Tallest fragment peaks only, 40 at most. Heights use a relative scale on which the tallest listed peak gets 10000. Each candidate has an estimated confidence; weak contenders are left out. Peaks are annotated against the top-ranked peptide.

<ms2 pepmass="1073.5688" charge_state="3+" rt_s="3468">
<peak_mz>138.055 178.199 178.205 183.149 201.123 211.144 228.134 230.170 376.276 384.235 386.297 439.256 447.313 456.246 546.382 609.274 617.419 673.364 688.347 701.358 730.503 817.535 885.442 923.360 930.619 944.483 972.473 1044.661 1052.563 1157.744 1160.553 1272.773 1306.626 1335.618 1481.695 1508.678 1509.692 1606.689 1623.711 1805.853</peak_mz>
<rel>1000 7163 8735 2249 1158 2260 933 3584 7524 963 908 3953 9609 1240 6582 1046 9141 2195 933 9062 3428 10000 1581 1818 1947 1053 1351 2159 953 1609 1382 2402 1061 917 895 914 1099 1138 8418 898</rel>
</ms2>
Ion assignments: y1 +K(+229.16) = 376.28, y2 +A = 447.31, y3 +V = 546.38, y4 +A = 617.42, y5 +L = 730.50, y6 +S = 817.54, y7 +I = 930.62, y8 +N = 1044.66, y9 +L = 1157.74, y10 +D = 1272.77, b3 +RQV = 384.24, b6 +STE = 701.36, b8 +PS = 885.44, b9 +S = 972.47, b11 +TS = 1160.55, b15 = 1508.68, b16 +D = 1623.71, b16-17 = 1606.69, a6 = 673.36, a9 = 944.48, int. PI-28 = 183.15, int. IS = 201.12, int. PI = 211.14, int. QV = 228.13, int. DPIL = 439.26, int. LDLN = 456.25, intact tag = 230.17, b15 isotope = 1509.69
Likeliest peptide: RQVSTEPSSTSSSSSDPILDLNISLAVAK(+229.16), probability 0.99
Mods: a TMT 6/10/11-plex tag on K29
Theoretical neutral mass: 3217.6881 Da
Precursor error: -1.1 ppm
Matched intensity: 79%
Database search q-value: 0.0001
Protein match: Na(+)/H(+) exchange regulatory cofactor NHE-RF1 (Nherf1, P70441)
Position in protein: 300-328
Taxon: Mus musculus
Residues whose order the peaks leave open: R1-V3, S4-E6, P7-S8, T10-S11, P17-L19

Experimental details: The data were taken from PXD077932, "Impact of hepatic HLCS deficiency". This sample is of Mus musculus origin. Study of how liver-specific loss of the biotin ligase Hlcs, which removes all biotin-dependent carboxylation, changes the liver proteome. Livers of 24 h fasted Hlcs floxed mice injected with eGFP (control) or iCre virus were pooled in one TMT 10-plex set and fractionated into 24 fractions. The sample: run type: fraction series; material: liver; genotype: Hlcs floxed; time: 24 h fasted; tmt mix: eGFP-injected control and iCre-injected Hlcs liver knockout; fraction: 2. Digested with trypsin. Fragmentation: HCD; instrument: Orbitrap Fusion Lumos.